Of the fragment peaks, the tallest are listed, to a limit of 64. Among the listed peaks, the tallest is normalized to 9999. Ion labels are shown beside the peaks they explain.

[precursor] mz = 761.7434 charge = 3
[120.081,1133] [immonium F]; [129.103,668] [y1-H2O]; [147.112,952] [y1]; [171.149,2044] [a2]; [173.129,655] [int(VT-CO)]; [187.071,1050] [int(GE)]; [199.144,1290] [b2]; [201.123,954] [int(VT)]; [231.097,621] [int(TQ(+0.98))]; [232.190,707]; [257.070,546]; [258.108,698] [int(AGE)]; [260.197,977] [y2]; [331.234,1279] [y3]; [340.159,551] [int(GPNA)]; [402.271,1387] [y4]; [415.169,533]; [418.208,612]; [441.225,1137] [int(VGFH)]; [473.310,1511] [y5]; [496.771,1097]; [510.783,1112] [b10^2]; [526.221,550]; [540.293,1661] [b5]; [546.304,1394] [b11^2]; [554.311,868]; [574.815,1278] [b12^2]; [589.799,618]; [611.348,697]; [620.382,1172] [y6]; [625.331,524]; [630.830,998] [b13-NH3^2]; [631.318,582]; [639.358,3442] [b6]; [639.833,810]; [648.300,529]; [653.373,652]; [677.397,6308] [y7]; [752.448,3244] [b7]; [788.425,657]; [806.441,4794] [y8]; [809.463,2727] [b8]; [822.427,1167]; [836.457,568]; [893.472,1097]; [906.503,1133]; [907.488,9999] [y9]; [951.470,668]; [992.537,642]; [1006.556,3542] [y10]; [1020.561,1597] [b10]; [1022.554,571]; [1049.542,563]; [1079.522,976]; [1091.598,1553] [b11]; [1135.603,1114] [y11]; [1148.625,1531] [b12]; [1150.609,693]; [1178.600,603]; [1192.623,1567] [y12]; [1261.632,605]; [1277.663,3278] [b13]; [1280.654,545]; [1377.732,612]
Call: VVGFHVLGPNAGEVTQ(+0.98)GFAAALK
Match confidence: 99%
PTMs: deamidation on Q16
Share of listed intensity explained: 77%
Organism: Homo sapiens

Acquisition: The sample under study is from Homo sapiens. The sample: run type: fraction series; strain: HEK293; material: cells; fraction: 15. Protease: trypsin. The peptide ions were fragmented by HCD.